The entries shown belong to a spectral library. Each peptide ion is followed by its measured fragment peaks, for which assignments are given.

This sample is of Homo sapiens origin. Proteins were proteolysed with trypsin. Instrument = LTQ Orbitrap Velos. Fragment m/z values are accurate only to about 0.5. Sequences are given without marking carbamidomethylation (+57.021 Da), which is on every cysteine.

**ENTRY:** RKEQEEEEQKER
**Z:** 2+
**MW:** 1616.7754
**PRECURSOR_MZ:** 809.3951
m/z       Abund     Ion
240.15    3.2
268.20    6.1       b2-NH3
285.03    5.5       b2
386.32    3.4
414.37    6.1
415.24    3.2
542.24    5.8
543.40    14.2
560.24    22.6      y4
561.37    4.7       y4 M+1
639.75    3.3
643.36    4.3       a5
654.31    4.6       b5-NH3
655.19    3.4
658.32    10.8
671.35    26.2      b5
672.42    7.6       b5 M+1
689.38    27.0      y5
690.39    4.8       y5 M+1
703.78    3.3
705.19    8.7
713.26    10.6
713.88    12.2
722.71    7.1
731.17    12.9      y11²⁺
732.02    7.1
770.57    5.2
773.18    3.7
779.21    13.3
779.90    12.7
783.77    8.7
792.22    69.9
793.03    16.2
800.29    30.2
800.94    100.0
901.43    3.4       a7
912.38    4.6       b7-NH3
929.34    40.4      b7
930.41    11.5      b7 M+1
947.35    18.1      y7
1030.29   4.5       a8
1041.44   13.8      b8-NH3
1058.37   34.0      b8
1059.57   21.9
1076.55   3.4
1077.53   3.9
1158.37   3.4       a9
1169.29   4.2       b9-NH3
1186.43   15.6      b9
1187.47   8.4
1204.42   19.9      y9
1297.56   6.8       b10-NH3
1314.41   9.5       b10
1315.53   16.4      y10-H2O
1316.37   4.1       y10-H2O M+1
1333.47   14.6      y10
1334.44   5.6       y10 M+1
1425.53   5.7       b11-H2O
1426.66   12.9
1443.40   25.2
1444.53   18.8
1461.48   10.4      y11
1462.58   8.4       y11 M+1
1558.71   3.7
END
Confidence in the match: almost certain